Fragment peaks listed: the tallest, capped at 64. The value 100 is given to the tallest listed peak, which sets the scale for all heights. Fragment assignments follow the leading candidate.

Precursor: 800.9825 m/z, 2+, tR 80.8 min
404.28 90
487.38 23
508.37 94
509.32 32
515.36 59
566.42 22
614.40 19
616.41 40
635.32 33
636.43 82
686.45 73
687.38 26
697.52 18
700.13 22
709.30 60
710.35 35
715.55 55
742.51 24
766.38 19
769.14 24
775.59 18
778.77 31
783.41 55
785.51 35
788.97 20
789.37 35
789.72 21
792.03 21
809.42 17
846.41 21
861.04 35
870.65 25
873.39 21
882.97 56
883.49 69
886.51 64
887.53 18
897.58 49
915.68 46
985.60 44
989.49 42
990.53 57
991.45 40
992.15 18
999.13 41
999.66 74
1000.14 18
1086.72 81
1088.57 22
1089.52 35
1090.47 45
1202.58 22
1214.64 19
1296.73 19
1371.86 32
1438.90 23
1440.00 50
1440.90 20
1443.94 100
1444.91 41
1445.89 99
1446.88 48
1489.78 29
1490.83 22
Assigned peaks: 1086.72 (y(10)), 686.45 (y(6)), 886.51 (y(8)), 515.36 (b(2)), 715.55 (b(4)), 915.68 (b(6)), 985.60 (y(9)), 616.41 (b(3)), 785.51 (y(7)), 687.38 (y(6) iso1), 487.38 (a(2)), 792.03 (precursor-H2O²⁺), 697.52 (b(4)-H2O), 887.53 (y(8) iso1)
Match: (+304.21)-PITVTVPVEVSR [probable]
Modifications: a TMTpro tag on the N-terminus
Elemental formula: C66[13C]7H126N16[15N]2O21
Precursor mass error: -1.0 ppm
Share of listed intensity explained: 24%
Bonds covered: 5 of 11
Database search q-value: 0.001
Protein: Clusterin (CLU, A0A5F7ZJ02)
Measured neutral mass: 1599.950 Da
Order taken from the database: P1-I2, P7-R12

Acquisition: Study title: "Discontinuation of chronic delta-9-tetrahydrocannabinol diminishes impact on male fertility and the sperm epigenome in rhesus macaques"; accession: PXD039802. Species: Macaca mulatta. Experimental condition: run type: fraction series; material: seminal fluid; mixed conditions: pre-THC, moderate THC, heavy THC and post-discontinuation samples plus pooled reference. Digestion was done with trypsin. The instrument was Orbitrap Fusion. MS2 resolution: low (0.5 m/z tolerance).